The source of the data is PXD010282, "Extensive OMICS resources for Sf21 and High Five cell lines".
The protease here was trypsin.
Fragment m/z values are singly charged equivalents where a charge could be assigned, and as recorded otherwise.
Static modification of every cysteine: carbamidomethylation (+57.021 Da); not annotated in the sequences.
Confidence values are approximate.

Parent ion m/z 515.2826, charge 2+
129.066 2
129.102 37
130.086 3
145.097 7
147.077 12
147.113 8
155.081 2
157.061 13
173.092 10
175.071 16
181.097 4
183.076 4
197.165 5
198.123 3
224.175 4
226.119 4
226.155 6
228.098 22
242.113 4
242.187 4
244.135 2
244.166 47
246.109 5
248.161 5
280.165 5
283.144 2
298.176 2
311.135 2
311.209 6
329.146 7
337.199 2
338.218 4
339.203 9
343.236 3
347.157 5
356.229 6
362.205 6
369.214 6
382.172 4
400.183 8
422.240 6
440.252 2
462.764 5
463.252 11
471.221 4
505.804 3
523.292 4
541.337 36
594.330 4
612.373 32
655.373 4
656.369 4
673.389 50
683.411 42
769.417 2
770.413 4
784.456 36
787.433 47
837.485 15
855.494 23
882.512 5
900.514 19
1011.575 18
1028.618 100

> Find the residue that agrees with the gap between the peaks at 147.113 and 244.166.
The gap is 97.053, which matches proline (P), residue mass 97.053.

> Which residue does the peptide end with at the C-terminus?
K, lysine.

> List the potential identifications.
1. SSATAAPTVPK | 0.99

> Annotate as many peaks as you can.
147.113 is y1, 244.166 is y2, 343.236 is y3, 541.337 is y5, 612.373 is y6, 683.411 is y7, 784.456 is y8, 855.494 is y9, 175.071 is b2, 246.109 is b3, 347.157 is b4, 129.102 is y1-H2O, 130.086 is y1-NH3, 226.155 is y2-H2O, 298.176 is y6-NH3²⁺, 837.485 is y9-H2O, 462.764 is y10-H2O²⁺, 463.252 is y10-NH3²⁺, 157.061 is b2-H2O, 228.098 is b3-H2O, 329.146 is b4-H2O, 400.183 is b5-H2O, 471.221 is b6-H2O, 147.077 is a2, 145.097 is internal-AT-CO, 155.081 is internal-AT-H2O, 173.092 is internal-AT, 369.214 is internal-APTV

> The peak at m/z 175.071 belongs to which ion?
The peak at m/z 175.071 is the ion b2, which here means the first 2 residues (SS), charge 1+.

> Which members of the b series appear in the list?
b2, b3 and b4.

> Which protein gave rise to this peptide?
Regulator of chromosome condensation-like (LOC113505125, A0A7E5WT37, Trichoplusia ni), residues 14 to 24.

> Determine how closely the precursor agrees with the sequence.
The calculated m/z is 515.2824, so the error is +0.4 ppm.